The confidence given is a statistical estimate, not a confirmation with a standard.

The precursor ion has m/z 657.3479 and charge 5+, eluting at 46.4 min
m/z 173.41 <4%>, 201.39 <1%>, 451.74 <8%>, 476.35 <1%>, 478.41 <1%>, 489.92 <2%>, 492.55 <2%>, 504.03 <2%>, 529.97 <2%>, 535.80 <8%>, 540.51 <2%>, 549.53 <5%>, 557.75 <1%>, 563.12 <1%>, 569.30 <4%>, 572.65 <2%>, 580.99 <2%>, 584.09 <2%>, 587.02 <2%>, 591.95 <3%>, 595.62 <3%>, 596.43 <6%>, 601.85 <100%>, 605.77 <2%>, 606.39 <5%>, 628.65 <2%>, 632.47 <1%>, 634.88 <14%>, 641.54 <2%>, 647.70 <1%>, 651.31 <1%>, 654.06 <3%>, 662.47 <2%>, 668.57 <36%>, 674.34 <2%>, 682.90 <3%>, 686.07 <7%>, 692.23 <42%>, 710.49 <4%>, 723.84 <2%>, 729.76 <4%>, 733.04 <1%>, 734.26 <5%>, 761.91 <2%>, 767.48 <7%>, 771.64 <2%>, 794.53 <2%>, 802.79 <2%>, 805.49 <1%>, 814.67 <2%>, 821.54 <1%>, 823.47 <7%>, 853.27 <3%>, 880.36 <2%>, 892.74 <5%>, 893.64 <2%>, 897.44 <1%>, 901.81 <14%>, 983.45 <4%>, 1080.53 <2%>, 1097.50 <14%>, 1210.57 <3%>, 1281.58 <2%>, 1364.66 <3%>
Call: SIQDHEIC[Carbamidomethyl]NLATVPTHGVVTRPERAQVVR (confident)
Precursor mass error: -0.6 ppm
Bonds covered: 6 of 28
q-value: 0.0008
Fragment assignments: 535.80 y14³⁺, 729.76 y20³⁺, 767.48 y21³⁺, 802.79 y14²⁺, 823.47 b7, 853.27 y15²⁺, 901.81 y16²⁺ or y24³⁺, 983.45 b8, 1097.50 b9, 1210.57 b10, 1364.66 b12-H2O

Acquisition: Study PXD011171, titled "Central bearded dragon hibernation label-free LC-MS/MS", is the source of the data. Organism(s): Pogona vitticeps. Digestion protease: trypsin. What were the spectra measured on? Orbitrap Fusion Lumos. Fragments were measured at unit resolution, so match them within 0.5 m/z.